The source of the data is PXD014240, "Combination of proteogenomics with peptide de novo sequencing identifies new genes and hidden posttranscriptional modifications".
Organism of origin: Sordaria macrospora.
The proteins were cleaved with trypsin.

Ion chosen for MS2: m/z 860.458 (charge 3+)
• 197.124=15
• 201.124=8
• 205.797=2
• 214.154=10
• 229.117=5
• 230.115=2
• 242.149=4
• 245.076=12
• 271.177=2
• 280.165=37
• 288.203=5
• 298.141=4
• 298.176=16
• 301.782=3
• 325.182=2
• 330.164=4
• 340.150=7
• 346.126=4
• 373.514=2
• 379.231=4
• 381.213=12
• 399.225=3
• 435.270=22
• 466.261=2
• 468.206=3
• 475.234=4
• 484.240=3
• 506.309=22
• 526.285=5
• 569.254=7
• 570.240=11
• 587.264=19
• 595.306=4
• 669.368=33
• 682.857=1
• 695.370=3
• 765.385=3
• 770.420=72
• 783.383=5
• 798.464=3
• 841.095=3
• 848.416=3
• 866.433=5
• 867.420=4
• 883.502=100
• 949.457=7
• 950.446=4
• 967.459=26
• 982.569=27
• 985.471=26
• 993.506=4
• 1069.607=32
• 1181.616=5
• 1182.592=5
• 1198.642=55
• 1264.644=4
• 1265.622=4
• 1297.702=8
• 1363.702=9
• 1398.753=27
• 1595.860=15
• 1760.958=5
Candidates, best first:
* QIDETPVTTPVTVESVLTYAFLR [confident, 99%]
Formula: C117H187N27O38 | Intensity explained: 85% | Cleavages seen: 15 of 22 | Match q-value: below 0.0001 | From protein: PPM-type phosphatase domain-containing protein (SMACR_07230, A0A8S8ZS67) | Position in protein: 424-446 | Species: Sordaria macrospora | Order taken from the database: Q1-I2, D3-T5, P6-V7, P10-V11, L22-R23
Peaks accounted for: int. VT = 201.124 | a2 = 214.154 | int. ID = 229.117 | b2 = 242.149 | int. DE = 245.076 | y2-NH3 = 271.177 | int. TPV-H2O = 280.165 | y2 = 288.203 | int. TPV = 298.176 | int. TVE = 330.164 | b3-NH3 = 340.150 | int. DET = 346.126 | int. TPVT = 399.225 | y3 = 435.270 | b4-H2O = 468.206 | y4 = 506.309 | int. PVTVE = 526.285 | b5-H2O = 569.254 | b5-NH3 = 570.240 | b5 = 587.264 | y5 = 669.368 | b7-H2O = 765.385 | y6 = 770.420 | b7 = 783.383 | b8-H2O = 866.433 | b8-NH3 = 867.420 | y7 = 883.502 | b9-H2O = 967.459 | y8 = 982.569 | b9 = 985.471 | y9 = 1069.607 | b11 = 1181.616 | y10 = 1198.642 | b12-H2O = 1264.644 | b12-NH3 = 1265.622 | y11 = 1297.702 | b13-H2O = 1363.702 | y12 = 1398.753